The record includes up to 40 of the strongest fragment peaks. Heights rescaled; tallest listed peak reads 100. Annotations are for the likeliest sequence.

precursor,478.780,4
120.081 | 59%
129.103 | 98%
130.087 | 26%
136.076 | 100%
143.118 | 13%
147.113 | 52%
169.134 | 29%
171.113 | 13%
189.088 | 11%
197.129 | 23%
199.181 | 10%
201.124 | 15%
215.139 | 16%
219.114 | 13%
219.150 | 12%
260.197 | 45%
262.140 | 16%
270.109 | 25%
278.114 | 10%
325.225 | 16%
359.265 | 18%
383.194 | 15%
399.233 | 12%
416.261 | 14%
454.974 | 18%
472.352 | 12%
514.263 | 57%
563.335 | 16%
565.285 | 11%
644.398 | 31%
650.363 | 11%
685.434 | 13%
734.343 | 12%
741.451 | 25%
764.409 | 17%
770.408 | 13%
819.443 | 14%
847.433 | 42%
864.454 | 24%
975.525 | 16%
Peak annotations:
y1: 147.113
y2: 260.197
y3: 359.265
y4: 472.352
y6: 644.398
y7: 741.451
b3: 399.233
b4: 514.263
b6: 734.343
b7: 847.433
b8: 975.525
y1-H2O: 129.103
y1-NH3: 130.087
a7: 819.443
GL-CO internal: 143.118
PV-CO internal: 169.134
GL internal: 171.113
PV internal: 197.129
PGD internal: 270.109
KPV internal: 325.225
PGDL internal: 383.194
immonium Y: 136.076
Ranking:
1. RIEDYGLKPVPGDLVLK (99%)
Formula: C88H146N22O25; Calculated mass: 1911.0829 Da; Share of listed intensity explained: 70%; Backbone bonds with an ion: 11 of 16; Protein match: Pseudouridylate synthase 7 homolog (PUS7, Q96PZ0); Location: 491-507; Measured neutral mass: 1911.091 Da

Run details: The analysed material came from Homo sapiens. Conditions of this sample: strain: HEK293T; material: cells; method: Q Exactive, data-dependent MS/MS. Protease for the digest: trypsin. Precursor fragmentation: HCD.